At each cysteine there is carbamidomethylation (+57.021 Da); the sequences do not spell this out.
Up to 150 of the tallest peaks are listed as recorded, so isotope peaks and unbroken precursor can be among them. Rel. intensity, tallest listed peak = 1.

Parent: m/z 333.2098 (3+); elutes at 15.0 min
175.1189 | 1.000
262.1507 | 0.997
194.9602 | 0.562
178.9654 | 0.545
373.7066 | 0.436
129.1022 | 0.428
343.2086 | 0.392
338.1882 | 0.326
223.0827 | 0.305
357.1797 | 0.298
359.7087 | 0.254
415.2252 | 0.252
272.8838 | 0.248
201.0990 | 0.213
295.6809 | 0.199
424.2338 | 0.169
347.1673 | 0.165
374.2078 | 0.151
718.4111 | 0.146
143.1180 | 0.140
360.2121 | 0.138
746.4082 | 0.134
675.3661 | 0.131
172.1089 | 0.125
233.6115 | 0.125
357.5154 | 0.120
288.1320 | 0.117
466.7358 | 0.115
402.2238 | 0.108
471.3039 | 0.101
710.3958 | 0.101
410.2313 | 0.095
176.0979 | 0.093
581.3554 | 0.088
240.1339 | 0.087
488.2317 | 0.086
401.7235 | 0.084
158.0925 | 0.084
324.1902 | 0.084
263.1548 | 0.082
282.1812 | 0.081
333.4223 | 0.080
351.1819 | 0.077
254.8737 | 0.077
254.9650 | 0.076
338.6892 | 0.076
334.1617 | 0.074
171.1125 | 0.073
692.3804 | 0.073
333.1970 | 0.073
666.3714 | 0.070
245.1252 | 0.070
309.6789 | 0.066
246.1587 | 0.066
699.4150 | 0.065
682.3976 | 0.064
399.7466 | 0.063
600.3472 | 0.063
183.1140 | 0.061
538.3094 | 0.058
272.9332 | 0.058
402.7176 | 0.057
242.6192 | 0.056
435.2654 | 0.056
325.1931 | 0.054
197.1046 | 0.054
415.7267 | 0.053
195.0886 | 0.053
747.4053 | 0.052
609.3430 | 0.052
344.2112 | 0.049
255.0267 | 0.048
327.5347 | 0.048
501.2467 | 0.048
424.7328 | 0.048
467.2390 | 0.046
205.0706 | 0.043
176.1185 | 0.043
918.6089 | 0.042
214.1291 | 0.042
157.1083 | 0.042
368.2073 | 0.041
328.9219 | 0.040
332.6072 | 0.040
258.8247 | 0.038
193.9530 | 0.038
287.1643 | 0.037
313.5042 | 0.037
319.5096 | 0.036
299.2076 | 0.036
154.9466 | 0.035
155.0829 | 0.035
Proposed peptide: KAVVEKPAR
Estimated probability: 0.99
Modified residues: none
Molecular formula: C44H80N14O12
Mass error: -0.4 ppm
Intensity explained: 19%
Backbone bonds with an ion: 8 of 8
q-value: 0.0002
Organism: Homo sapiens
Order not shown by the fragments: none
Marked peaks: 157.1083 y1-H2O, 158.0925 y1-NH3, 172.1089 y3(2+), 175.1189 y1, 183.1140 b2-NH3, 246.1587 y2, 282.1812 b3-NH3, 299.2076 b3, 327.5347 parent-NH3(3+), 343.2086 y3, 344.2112 y3 iso1, 399.7466 y7(2+), 435.2654 y8(2+), 471.3039 y4, 600.3472 y5, 699.4150 y6

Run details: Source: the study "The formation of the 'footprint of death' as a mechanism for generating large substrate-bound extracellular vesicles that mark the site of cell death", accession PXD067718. The sample is from Homo sapiens. Proteolytic enzyme: trypsin. Note that the data were acquired on Orbitrap Eclipse with HCD fragmentation.